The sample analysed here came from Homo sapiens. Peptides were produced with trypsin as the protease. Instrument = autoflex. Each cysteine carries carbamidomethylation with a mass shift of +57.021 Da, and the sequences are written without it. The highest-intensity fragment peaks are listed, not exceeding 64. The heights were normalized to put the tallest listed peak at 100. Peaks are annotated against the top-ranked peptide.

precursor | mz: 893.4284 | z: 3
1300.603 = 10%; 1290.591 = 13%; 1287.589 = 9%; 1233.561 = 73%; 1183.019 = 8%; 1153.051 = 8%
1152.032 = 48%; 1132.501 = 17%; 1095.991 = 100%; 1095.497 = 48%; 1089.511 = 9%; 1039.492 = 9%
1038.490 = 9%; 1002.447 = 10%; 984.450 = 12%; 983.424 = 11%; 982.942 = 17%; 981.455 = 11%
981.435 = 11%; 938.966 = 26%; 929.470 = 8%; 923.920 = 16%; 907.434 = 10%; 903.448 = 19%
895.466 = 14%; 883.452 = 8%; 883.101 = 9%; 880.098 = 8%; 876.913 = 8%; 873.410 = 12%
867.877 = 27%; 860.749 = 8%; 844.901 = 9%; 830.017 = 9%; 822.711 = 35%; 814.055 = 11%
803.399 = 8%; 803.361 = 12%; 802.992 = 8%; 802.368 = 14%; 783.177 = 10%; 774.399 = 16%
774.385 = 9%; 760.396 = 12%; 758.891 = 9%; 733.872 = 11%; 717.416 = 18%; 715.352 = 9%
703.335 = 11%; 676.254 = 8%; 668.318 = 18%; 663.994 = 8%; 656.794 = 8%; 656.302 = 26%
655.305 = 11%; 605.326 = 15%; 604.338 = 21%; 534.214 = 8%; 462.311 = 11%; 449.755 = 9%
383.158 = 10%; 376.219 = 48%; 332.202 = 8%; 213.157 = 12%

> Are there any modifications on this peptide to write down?
No, there is none to report.

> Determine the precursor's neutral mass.
Taking the proton mass 1.00728 off the m/z and then multiplying by 3 gives 2677.263 Da.

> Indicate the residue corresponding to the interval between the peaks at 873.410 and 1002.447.
The gap comes to 129.037. The residue that fits is glutamate (E), residue mass 129.043.

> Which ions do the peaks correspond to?
ion	m/z
y19²⁺ M+1	1095.991
y21²⁺	1233.561
y20²⁺	1152.032
b3	376.219
y19²⁺	1095.497
y21³⁺	822.711
b17²⁺	938.966
b5	604.338
b16²⁺	903.448
b6	717.416
b14²⁺	774.399
y16²⁺	923.920
y6	802.368
y8-H2O	984.450
y7	873.410
b2	213.157
y5	655.305
y17²⁺	981.435
y8	1002.447
y11	1287.589

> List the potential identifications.
1. VLYIDIDIHHGDGVEEAFYTTDR [secure]